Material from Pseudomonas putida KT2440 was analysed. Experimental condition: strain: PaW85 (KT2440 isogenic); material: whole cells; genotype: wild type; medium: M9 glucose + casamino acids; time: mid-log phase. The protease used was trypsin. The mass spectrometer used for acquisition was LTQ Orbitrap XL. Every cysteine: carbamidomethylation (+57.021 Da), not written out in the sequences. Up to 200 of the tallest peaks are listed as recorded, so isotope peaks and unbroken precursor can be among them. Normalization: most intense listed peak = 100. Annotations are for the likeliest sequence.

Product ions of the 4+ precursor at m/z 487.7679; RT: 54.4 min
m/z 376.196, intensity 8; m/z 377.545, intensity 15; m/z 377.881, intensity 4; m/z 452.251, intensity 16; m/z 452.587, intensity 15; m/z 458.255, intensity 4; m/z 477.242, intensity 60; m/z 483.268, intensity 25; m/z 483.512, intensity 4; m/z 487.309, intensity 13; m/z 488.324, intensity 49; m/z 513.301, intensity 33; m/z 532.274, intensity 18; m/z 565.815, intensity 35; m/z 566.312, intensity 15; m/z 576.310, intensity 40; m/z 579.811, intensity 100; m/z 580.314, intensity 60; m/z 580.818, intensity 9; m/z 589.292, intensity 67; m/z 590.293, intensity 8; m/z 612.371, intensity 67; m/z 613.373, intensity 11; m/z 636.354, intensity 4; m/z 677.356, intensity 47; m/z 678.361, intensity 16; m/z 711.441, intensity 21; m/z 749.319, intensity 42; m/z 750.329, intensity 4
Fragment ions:
ion	m/z
y3 +NSR	376.20
y4 +T	477.24
y5 +V	576.31
y6 +T	677.36
b10^2	579.81
b11^2 +L	636.35
b12^3 +T	458.26
prec-H2O^4	483.27
prec-NH3^4	483.51
b10^2 M+1	580.31
b10^2 M+2	580.82
y6 M+1	678.36
Top hit: GGSKKRPFYHLTVTNSR
Conf.: 0.90
Next best: nothing close
PTMs: none
Chemical formula: C86H138N28O24
Error: -0.7 ppm
Backbone bonds with an ion: 5 of 16
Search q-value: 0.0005
Protein match: Small ribosomal subunit protein bS16 (rpsP, Q88MV6)
Observed mass: 1947.042 Da
Stretches of unproven order: G1-H10, N15-R17